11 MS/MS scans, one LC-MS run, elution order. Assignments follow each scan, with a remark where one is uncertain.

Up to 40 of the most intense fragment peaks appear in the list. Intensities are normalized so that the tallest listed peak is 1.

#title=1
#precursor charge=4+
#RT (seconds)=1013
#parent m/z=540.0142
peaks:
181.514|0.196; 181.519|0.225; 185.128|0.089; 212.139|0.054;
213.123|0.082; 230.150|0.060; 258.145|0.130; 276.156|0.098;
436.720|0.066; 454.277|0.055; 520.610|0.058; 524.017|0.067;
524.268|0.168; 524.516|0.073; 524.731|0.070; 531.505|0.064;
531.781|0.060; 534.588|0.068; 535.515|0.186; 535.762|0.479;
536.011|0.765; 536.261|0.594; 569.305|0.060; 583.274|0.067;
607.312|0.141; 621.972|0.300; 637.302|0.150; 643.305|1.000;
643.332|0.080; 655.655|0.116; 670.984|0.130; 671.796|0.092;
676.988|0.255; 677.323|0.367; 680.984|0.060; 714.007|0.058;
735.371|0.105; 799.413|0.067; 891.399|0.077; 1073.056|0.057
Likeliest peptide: KTPSLRDQPM(ox)DHQSLMEK (confidence 90%)
Precursor error: -3.6 ppm | Explained intensity: 55%
Fragment ions: precursor-NH3++++ isotope (536.011) | precursor-NH3++++ 2nd isotope (536.261) | precursor-NH3++++ (535.762) | y(17)+++ isotope (677.323) | y(17)+++ (676.988) | precursor-H2O++++ (535.515) | y(5) (607.312) | y(2)-H2O (258.145) | b(17)+++ (670.984) | y(6) (735.371) | y(2) (276.156) | y(11)-NH3++ (671.796) | b(2)-NH3 (213.123) | precursor-CH4SO++++ (524.017) | y(7)++ (436.720) | int PSLRD (569.305) | b(2) (230.150) | int PSLR (454.277) | b(2)-H2O (212.139)

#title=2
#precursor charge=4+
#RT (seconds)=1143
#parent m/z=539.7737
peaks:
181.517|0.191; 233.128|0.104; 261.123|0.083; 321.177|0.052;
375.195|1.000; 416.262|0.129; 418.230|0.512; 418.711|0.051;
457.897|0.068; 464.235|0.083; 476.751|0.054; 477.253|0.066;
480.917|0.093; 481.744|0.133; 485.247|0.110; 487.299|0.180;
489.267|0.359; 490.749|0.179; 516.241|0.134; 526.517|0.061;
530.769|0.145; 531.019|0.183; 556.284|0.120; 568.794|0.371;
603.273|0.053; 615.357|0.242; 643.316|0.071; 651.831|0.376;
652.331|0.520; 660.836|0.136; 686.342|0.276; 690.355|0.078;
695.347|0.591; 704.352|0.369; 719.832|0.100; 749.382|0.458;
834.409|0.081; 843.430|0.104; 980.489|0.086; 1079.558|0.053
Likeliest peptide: RSPSGASLSHVGPSSPYAPSSK (confidence 99%)
Precursor error: -0.0 ppm | Explained intensity: 76% | Source protein: Uncharacterized protein (CHLRE_06g305251v5, A0A2K3DR91)
Fragment ions: y(7)++ (375.195) | b(15)-H2O++ (695.347) | y(6) (652.331) | y(4) (418.230) | y(7) (749.382) | b(14)-H2O++ (651.831) | b(12)++ (568.794) | b(15)++ (704.352) | y(5) (489.267) | b(10)++ (490.749) | b(14)++ (660.836) | int PYAPS (516.241) | b(10)-H2O++ (481.744) | b(6) (556.284) | b(5) (485.247) | int PY-CO (233.128) | b(9) (843.430) | b(10) (980.489) | int PY (261.123) | b(17)++ (834.409) | b(7) (643.316) | b(11) (1079.558) | int PSSPYA (603.273) | y(3) (321.177) | y(8)++ (418.711)

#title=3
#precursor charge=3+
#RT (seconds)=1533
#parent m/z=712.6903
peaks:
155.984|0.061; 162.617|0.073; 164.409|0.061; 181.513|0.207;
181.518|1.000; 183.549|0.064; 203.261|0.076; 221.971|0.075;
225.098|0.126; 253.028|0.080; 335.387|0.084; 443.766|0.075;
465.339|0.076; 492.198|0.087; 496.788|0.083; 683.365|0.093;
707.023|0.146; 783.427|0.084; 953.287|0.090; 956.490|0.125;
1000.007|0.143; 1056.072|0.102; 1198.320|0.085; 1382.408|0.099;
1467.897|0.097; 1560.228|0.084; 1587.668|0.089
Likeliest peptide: HSNTMLSPPTSLPNSRPGSR (confidence 60%); alternatively something else (confidence 40%)
Fragment ions: precursor-NH3+++ (707.023) | y(19)++ (1000.007) | b(2) (225.098) | y(18)++ (956.490) | y(13)++ (683.365) | y(15)++ (783.427)

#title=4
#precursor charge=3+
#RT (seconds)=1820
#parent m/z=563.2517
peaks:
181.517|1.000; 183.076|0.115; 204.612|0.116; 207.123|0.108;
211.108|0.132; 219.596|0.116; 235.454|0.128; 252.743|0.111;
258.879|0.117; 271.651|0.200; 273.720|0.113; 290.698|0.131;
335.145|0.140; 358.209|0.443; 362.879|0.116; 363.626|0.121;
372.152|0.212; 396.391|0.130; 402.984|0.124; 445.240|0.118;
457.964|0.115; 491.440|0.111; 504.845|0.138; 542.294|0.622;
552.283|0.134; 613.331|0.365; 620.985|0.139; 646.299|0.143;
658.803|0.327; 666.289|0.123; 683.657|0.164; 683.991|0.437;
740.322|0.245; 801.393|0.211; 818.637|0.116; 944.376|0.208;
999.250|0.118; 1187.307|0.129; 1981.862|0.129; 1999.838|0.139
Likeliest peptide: AGGGEPAEAM(ox)GMAPSPGGK (confidence 90%)
Precursor error: -0.5 ppm | Explained intensity: 37% | Source protein: Uncharacterized protein (CHLRE_09g395769v5, A0A2K3DEL0)
Fragment ions: y(6) (542.294) | y(4) (358.209) | y(7) (613.331) | y(14)++ (658.803) | b(9) (740.322) | b(5) (372.152) | y(9) (801.393) | b(11) (944.376) | y(6)++ (271.651) | y(5) (445.240)

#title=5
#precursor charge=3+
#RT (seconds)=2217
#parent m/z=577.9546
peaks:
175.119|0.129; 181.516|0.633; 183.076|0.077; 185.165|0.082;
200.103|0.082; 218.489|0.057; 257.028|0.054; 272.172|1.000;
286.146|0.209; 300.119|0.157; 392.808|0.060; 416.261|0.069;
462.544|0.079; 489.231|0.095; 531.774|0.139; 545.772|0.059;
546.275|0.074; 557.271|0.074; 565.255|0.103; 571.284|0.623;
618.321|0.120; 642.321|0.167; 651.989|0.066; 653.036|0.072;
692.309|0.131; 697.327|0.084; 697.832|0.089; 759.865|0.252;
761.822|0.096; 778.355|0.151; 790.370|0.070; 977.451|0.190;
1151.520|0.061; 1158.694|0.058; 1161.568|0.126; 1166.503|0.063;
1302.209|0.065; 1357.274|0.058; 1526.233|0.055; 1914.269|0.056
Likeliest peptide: AQPHMPLSDLAPSDPR (confidence 90%)
Precursor error: +0.6 ppm | Explained intensity: 53% | Source protein: Uncharacterized protein (CHLRE_03g169750v5, A8IEU5)
Fragment ions: y(2) (272.172) | y(5) (571.284) | y(5)++ (286.146) | b(9) (977.451) | y(6) (642.321) | int PSD (300.119) | y(1) (175.119) | b(11) (1161.568) | b(5) (565.255) | b(9)++ (489.231) | b(2) (200.103) | b(2)-NH3 (183.076) | b(10)++ isotope (546.275) | b(10)++ (545.772)

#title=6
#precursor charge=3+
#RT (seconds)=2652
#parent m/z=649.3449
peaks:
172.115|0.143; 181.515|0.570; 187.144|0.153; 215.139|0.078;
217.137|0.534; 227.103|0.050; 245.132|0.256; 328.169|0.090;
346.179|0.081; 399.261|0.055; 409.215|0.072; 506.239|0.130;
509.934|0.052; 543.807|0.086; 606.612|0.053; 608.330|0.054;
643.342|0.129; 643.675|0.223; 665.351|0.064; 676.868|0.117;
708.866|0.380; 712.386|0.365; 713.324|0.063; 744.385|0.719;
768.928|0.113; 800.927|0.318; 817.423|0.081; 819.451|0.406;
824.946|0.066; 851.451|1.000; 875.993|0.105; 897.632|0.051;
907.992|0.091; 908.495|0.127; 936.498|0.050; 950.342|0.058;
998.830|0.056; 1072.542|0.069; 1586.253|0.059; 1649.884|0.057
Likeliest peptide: MLTLASNERIPLTPSM(ox)R (confidence 99%)
Precursor error: +0.2 ppm | Explained intensity: 81%
Fragment ions: y(15)++ (851.451) | y(13)++ (744.385) | a(2) (217.137) | y(15)-CH4SO++ (819.451) | y(12)++ (708.866) | b(13)-NH3++ (712.386) | y(14)++ (800.927) | b(2) (245.132) | precursor-NH3+++ (643.675) | int LT-CO (187.144) | y(4) (506.239) | precursor-H2O+++ (643.342) | y(16)++ isotope (908.495) | y(12)-CH4SO++ (676.868) | y(14)-CH4SO++ (768.928) | y(16)-CH4SO++ (875.993) | y(16)++ (907.992) | b(3)-H2O (328.169) | y(9)++ (543.807) | y(7) (817.423) | b(3) (346.179) | int LT (215.139) | y(7)++ (409.215) | y(11)++ (665.351) | int LTLA (399.261) | y(10)++ (608.330)

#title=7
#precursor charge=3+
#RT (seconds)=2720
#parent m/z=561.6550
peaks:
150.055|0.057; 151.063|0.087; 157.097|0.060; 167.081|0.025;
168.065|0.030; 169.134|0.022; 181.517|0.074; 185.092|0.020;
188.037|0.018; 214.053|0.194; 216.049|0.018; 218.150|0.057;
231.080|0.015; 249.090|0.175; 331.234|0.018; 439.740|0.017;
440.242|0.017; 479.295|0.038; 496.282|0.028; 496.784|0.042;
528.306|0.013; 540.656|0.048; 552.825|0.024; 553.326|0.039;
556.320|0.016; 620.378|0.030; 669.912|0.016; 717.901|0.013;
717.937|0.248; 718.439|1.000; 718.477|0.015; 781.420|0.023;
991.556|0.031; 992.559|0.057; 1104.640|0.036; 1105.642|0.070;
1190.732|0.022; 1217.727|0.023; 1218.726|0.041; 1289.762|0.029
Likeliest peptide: TM(ox)PVAVREEPLLLAK (confidence 60%); alternatively something else (confidence 40%)
Fragment ions: y(13)++ (717.937) | b(2) (249.090) | y(2) (218.150) | b(2)-CH4SO (185.092) | y(3) (331.234) | b(2)-H2O (231.080)

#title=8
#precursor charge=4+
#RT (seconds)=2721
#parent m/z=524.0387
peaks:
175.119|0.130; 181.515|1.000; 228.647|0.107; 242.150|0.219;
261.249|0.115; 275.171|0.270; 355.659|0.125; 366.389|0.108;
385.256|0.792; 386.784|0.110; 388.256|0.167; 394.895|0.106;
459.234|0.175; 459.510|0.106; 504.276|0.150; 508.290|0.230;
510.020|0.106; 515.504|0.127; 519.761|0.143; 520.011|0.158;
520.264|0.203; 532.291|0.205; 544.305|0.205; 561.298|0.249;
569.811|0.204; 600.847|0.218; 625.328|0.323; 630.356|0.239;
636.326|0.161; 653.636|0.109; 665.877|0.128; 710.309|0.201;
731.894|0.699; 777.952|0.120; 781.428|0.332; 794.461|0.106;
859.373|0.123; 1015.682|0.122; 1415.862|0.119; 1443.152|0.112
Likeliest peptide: QGRPKPPPTQLFDVM(ox)PIR (confidence 90%)
Precursor error: +0.3 ppm | Explained intensity: 30% | Source protein: Uncharacterized protein (CHLRE_01g025400v5, A0A2K3E6E5)
Fragment ions: y(3) (385.256) | b(13)++ (731.894) | b(14)++ (781.428) | b(11)++ (600.847) | y(4) (532.291) | b(10)++ (544.305) | y(1) (175.119)

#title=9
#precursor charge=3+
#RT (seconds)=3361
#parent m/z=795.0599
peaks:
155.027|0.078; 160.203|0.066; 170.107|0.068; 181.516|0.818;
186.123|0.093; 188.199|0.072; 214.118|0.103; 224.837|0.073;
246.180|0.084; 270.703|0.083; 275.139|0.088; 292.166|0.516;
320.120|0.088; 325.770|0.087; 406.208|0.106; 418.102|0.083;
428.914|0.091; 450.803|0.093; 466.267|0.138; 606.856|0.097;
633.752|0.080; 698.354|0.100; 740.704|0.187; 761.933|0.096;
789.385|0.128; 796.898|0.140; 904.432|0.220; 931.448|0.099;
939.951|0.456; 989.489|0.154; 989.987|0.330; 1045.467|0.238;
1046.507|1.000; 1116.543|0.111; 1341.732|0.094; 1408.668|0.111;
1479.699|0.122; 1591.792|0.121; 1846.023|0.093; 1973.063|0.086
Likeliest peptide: YKNVASEIASFKDTMTMGYVK (confidence 90%)
Precursor error: -0.9 ppm | Explained intensity: 59%
Fragment ions: y(19)++ (1046.507) | b(2) (292.166) | y(17)++ (939.951) | y(18)++ isotope (989.987) | y(9) (1045.467) | y(16)++ (904.432) | y(20)+++ (740.704) | y(18)++ (989.489) | y(4) (466.267) | precursor-NH3+++ (789.385) | y(14) (1591.792) | b(3) (406.208) | int NV (214.118) | y(6) (698.354) | int NV-CO (186.123) | b(2)-NH3 (275.139) | y(2) (246.180)

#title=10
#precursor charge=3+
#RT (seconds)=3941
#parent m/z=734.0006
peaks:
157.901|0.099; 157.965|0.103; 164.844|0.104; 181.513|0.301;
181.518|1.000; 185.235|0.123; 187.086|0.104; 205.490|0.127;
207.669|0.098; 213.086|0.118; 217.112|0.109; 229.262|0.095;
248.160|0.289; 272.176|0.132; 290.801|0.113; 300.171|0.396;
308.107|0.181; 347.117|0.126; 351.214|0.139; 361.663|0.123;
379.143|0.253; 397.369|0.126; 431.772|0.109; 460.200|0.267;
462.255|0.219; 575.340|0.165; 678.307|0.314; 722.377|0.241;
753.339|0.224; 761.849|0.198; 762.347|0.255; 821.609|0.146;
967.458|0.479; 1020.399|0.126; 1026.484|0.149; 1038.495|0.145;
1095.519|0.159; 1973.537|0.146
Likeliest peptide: IWC(cam)FAPDTNGANMM(ox)IDVTK (confidence 95%)
Precursor error: +0.0 ppm | Explained intensity: 55% | Source protein: Elongation factor Tu, chloroplastic (CHLRE_12g516200v5, A8JHX9)
Fragment ions: y(8) (967.458) | b(2) (300.171) | b(5) (678.307) | y(2) (248.160) | b(3) (460.200) | y(14)++ isotope (762.347) | int C(cam)FA (379.143) | y(6) (722.377) | y(14)-NH3++ (753.339) | y(4) (462.255) | y(14)++ (761.849) | int C(cam)F (308.107) | y(5) (575.340) | y(10) (1095.519) | y(9) (1038.495) | a(2) (272.176) | int WC(cam) (347.117) | int PD (213.086)

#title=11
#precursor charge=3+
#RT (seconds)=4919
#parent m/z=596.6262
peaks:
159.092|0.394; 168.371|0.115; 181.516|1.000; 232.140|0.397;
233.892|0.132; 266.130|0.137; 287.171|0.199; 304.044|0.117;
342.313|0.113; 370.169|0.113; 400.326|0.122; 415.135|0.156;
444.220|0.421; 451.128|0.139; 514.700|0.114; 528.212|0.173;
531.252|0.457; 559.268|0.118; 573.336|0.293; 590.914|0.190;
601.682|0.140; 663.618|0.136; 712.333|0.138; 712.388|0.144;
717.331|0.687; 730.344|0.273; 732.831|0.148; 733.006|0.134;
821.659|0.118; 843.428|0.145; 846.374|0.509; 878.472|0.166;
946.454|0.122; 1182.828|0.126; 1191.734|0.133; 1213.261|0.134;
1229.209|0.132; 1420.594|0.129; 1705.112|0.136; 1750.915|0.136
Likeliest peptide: ELGMDLALVEWSPDGR (confidence 90%)
Precursor error: +0.4 ppm | Explained intensity: 43% | Source protein: Intraflagellar transport protein 121 (CHLRE_11g475000v5, A8JFR3)
Fragment ions: y(6) (717.331) | y(7) (846.374) | y(5) (531.252) | y(4) (444.220) | y(2) (232.140) | immonium W (159.092) | b(7) (730.344) | b(5)-H2O (528.212) | b(8) (843.428) | b(7)-H2O (712.333) | y(5)++ (266.130)

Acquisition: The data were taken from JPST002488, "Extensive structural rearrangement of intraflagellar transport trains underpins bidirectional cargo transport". The sample is from Chlamydomonas reinhardtii. Sample conditions: strain: CC-4422 (dhc1b-3, mt+); genotype: dhc1b-3 temperature-sensitive dynein-2 heavy chain mutant; material: cilia; treatment: 34 °C for 10 hours, in situ DSSO cross-linking; medium: Tris-acetate-phosphate (TAP); extract: DSSO cross-linked peptides, size exclusion chromatography fraction; fraction: SEC C4. The digesting enzyme was trypsin. Source instrument: Orbitrap Eclipse.